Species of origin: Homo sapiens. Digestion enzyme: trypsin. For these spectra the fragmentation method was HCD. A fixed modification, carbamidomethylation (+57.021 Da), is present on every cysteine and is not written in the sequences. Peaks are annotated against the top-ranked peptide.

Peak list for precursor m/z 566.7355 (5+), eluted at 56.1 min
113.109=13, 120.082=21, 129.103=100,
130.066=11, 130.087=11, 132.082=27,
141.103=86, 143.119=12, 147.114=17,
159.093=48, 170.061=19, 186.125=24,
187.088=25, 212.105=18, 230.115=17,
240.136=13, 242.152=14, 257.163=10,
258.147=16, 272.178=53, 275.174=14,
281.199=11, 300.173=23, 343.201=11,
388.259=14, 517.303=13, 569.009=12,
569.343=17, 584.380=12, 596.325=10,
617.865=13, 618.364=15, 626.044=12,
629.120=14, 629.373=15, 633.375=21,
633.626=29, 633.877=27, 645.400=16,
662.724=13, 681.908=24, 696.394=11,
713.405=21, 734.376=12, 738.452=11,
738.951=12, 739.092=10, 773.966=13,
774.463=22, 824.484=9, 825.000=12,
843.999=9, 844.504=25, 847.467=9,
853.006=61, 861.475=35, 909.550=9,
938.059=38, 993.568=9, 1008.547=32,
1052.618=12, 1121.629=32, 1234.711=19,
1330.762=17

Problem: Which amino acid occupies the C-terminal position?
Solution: K (lysine).

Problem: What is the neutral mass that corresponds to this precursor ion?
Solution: The neutral mass is 2828.641 Da, from (m/z − 1.00728) × 5.

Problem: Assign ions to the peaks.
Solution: {"147.114": "y1", "275.174": "y2", "388.259": "y3", "517.303": "y4", "645.400": "y5", "861.475": "y7", "1008.547": "y8", "1121.629": "y9", "1234.711": "y10", "617.865": "y10(2+)", "681.908": "y11(2+)", "738.452": "y12(2+)", "773.966": "y13(2+)", "853.006": "y15(2+)", "569.009": "y15(3+)", "909.550": "y16(2+)", "938.059": "y17(2+)", "1052.618": "y19(2+)", "300.173": "b2", "129.103": "y1-H2O", "130.087": "y1-NH3", "257.163": "y2-H2O", "258.147": "y2-NH3", "843.999": "y15-H2O(2+)", "993.568": "y18-NH3(2+)", "272.178": "a2", "186.125": "internal GK", "212.105": "internal QT-H2O", "230.115": "internal QT", "242.152": "internal LQ", "343.201": "internal LQT", "120.082": "immonium F", "159.093": "immonium W", "569.343": "y15(3+) isotope", "618.364": "y10(2+) isotope", "738.951": "y12(2+) isotope", "774.463": "y13(2+) isotope"}

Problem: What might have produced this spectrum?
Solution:
1. LWGKLQTQGLGTALKILFSEKEIQK | 0.98

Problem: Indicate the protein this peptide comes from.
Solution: ERO1-like protein beta (ERO1B, Q86YB8), residues 398 to 422.

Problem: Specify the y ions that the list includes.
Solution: y1, y2, y3, y4, y5, y7, y8, y9, y10, y11, y12, y13, y15, y16, y17 and y19.

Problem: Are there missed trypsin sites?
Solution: n = 3; after K4, K15 and K21.

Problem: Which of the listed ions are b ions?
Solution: b2.